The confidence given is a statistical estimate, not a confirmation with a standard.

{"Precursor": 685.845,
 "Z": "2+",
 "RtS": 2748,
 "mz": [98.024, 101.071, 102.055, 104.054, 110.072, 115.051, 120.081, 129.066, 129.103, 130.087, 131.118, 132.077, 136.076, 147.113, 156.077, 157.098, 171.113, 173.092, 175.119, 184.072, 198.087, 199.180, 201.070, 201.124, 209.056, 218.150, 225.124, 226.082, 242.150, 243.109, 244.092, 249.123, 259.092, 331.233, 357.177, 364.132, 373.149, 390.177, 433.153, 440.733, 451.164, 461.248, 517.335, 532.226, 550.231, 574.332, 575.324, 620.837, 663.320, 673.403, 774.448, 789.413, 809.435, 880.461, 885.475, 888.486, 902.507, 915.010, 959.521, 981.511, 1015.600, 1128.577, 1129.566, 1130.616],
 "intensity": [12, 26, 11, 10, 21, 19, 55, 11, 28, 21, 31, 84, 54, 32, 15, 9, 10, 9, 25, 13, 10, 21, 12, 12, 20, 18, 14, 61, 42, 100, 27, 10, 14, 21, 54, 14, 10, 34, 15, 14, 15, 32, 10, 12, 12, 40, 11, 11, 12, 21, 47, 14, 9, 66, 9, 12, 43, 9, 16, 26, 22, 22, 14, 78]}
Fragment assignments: 147.113 y1, 218.150 y2, 331.233 y3, 517.335 y5, 880.461 y8, 440.733 y8²⁺, 981.511 y9, 1128.577 y10, 243.109 b2, 390.177 b3, 129.103 y1-H2O, 130.087 y1-NH3, 201.124 y2-NH3, 226.082 b2-NH3, 373.149 b3-NH3, 364.132 internal-PCY, 451.164 internal-PCYS, 550.231 internal-PCYSV, 663.320 internal-PCYSVL, 101.071 Q immonium, 120.081 F immonium, 136.076 Y immonium
Top hit: NQFTPCYSVLAK (very high)
Modifications: none
Theoretical neutral mass: 1369.6700 Da
Explained intensity: 42%
Cleavages seen: 7 of 11
Measured neutral mass: 1369.675 Da
Residues whose order the peaks leave open: N1-Q2, P5-Y7, S8-V9

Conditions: The protein sample was treated with trypsin for digestion. Fragmentation method: HCD.